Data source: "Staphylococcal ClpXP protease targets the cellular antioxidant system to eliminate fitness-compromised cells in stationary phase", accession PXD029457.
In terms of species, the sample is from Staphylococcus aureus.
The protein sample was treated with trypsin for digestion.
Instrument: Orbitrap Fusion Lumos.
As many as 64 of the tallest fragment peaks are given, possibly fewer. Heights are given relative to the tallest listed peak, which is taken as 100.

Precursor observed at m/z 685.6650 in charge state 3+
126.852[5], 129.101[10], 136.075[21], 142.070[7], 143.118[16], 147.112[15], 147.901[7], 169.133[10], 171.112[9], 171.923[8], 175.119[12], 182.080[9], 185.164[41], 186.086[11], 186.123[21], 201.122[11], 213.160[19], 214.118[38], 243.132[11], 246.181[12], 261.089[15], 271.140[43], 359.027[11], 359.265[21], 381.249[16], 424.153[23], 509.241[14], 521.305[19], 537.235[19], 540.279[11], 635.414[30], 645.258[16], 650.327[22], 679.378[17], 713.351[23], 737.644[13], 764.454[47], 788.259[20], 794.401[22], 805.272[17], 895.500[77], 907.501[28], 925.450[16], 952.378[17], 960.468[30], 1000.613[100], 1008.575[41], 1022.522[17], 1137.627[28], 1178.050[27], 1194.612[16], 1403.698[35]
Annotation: {"y1-H2O": 129.101, "imm(Y)": 136.075, "y1": 147.112, "b2": 186.086, "y2": 246.181, "y3": 359.265, "MEY internal": 424.153, "LMEY internal": 537.235, "y5": 635.414, "b6": 645.258, "y6": 764.454, "b7-NH3": 788.259, "b7": 805.272, "y7": 895.500, "y8": 1008.575, "y9": 1137.627}
Call: ANNTEDC[Carbamidomethyl]IELMEYIIVK
Estimated probability: 0.99
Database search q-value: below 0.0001
Precursor neutral mass: 2053.973 Da